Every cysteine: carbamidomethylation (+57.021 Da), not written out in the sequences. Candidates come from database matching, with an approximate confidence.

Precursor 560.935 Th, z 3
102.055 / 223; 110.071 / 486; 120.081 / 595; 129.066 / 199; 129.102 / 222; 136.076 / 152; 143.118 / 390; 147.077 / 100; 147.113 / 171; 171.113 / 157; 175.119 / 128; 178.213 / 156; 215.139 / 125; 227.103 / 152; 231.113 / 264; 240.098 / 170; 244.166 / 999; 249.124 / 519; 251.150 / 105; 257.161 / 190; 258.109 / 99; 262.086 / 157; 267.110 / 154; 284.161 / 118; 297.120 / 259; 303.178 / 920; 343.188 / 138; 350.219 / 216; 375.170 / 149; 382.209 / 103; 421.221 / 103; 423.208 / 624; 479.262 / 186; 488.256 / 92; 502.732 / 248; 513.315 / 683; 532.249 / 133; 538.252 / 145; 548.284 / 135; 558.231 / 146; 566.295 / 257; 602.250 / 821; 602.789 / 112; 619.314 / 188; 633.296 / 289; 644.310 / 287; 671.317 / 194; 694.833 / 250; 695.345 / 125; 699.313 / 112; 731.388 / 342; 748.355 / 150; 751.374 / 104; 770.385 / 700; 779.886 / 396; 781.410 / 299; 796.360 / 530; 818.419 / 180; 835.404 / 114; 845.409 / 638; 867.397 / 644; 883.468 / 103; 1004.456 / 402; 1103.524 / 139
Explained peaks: no assignments
Proposed peptide: unassigned
Measured neutral mass: 1679.783 Da

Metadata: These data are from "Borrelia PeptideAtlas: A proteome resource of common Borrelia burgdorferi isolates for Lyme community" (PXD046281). In terms of species, the sample is from Borreliella burgdorferi. Experimental condition: run type: fraction series; strain: B31-5A4; extract: total proteome, high pH reversed-phase fractionation; fraction: fraction 7.